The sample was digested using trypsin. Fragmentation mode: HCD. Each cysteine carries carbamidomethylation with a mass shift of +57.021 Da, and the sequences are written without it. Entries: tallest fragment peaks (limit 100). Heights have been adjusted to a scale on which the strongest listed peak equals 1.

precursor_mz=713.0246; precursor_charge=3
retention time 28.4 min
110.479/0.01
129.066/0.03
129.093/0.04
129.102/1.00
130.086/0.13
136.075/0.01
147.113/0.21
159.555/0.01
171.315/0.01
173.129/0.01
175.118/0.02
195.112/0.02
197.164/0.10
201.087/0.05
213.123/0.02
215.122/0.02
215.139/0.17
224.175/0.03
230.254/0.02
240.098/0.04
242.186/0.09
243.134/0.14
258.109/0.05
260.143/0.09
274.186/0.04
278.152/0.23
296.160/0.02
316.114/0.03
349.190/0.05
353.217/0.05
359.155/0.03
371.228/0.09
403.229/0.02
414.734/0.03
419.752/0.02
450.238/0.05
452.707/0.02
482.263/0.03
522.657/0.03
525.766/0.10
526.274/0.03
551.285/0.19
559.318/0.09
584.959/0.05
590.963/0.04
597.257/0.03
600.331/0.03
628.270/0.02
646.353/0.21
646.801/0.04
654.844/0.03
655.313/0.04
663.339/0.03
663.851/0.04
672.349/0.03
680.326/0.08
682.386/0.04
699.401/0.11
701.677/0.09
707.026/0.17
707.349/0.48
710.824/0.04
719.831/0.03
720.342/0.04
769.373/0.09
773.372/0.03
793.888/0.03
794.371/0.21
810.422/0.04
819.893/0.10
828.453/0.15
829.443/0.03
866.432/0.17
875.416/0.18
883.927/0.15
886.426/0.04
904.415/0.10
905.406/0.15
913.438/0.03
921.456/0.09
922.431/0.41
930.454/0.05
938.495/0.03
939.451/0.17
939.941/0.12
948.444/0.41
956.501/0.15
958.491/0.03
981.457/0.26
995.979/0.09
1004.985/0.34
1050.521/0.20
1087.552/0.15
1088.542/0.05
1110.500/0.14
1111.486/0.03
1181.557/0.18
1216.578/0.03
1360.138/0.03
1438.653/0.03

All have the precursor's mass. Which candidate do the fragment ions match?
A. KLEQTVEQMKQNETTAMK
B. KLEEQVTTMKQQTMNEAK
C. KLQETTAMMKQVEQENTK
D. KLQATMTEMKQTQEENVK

Answer: A

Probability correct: 99%
Fragment annotation: 129.102 -> y1-H2O, 707.349 -> parent-NH3^3, 948.444 -> y16^2, 922.431 -> y8, 1004.985 -> y17^2, 278.152 -> y2, 147.113 -> y1, 794.371 -> y7, 1050.521 -> y9, 551.285 -> y5, 1181.557 -> y10, 875.416 -> y15-NH3^2, 707.026 -> parent-H2O^3, 215.139 -> int(LE-CO), 905.406 -> y8-NH3, 1087.552 -> b9, 828.453 -> b7, 883.927 -> y15^2, 956.501 -> b8, 243.134 -> int(LE), 130.086 -> y1-NH3, 939.941 -> y16-NH3^2, 699.401 -> b6, 904.415 -> y8-H2O, 525.766 -> y9^2, 819.893 -> y14^2, 921.456 -> b16-H2O^2, 371.228 -> b3, 260.143 -> y2-H2O, 995.979 -> b17^2, 242.186 -> b2, 769.373 -> y13^2, 680.326 -> y6, 450.238 -> y4, 258.109 -> int(EQ), 353.217 -> b3-H2O, 930.454 -> b16^2, 349.190 -> y3, 646.801 -> y11-NH3^2, 710.824 -> y12-H2O^2, 655.313 -> y11^2, 886.426 -> b15-NH3^2, 240.098 -> int(EQ-H2O), 1438.653 -> y12, 719.831 -> y12^2, 672.349 -> b11^2, 600.331 -> b5, 663.339 -> b11-H2O^2, 793.888 -> b13^2, 938.495 -> b8-H2O, 482.263 -> b4-NH3, 359.155 -> int(EQT), 224.175 -> b2-H2O, 452.707 -> y8-H2O^2